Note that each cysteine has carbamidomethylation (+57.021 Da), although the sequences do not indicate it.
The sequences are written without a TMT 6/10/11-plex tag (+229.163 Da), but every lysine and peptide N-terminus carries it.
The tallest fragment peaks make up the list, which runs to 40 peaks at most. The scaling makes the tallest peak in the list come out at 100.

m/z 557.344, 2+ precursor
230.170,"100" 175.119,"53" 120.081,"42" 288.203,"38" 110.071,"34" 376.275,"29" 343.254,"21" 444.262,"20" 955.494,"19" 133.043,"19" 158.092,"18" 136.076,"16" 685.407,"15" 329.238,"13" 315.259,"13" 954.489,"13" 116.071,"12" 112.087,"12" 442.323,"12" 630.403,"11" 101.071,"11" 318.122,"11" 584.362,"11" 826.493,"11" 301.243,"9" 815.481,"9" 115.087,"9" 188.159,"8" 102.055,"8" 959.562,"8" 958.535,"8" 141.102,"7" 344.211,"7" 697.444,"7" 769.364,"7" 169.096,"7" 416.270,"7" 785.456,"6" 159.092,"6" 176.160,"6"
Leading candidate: VSPALELR
Probability correct: 99%
Mods: only the fixed ones
Molecular formula: C47[13C]4H89N12[15N]O14
Monoisotopic mass: 1112.6756 Da
Explained intensity: 44%
Bond coverage: 6 of 7
Order not shown by the fragments: P3-A4
Assignments: {"y1": 175.119, "y2": 288.203, "y7": 785.456, "b1": 329.238, "b2": 416.270, "b4": 584.362, "b5": 697.444, "b6": 826.493, "y1-NH3": 158.092, "a1": 301.243, "E immonium": 102.055, "R-NH3 immonium": 112.087, "tag ion": 230.170}

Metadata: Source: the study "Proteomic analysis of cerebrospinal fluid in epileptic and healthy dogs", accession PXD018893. The origin of the sample is Canis lupus familiaris. Cerebrospinal fluid proteomes of healthy dogs, dogs with idiopathic epilepsy with or without antiepileptic medication, and dogs with seizures due to structural brain abnormalities were compared. Individual samples were TMT-labelled and multiplexed with a pooled internal standard. Sample conditions: material: cerebrospinal fluid. Digest: trypsin. Instrument used: Q Exactive Plus.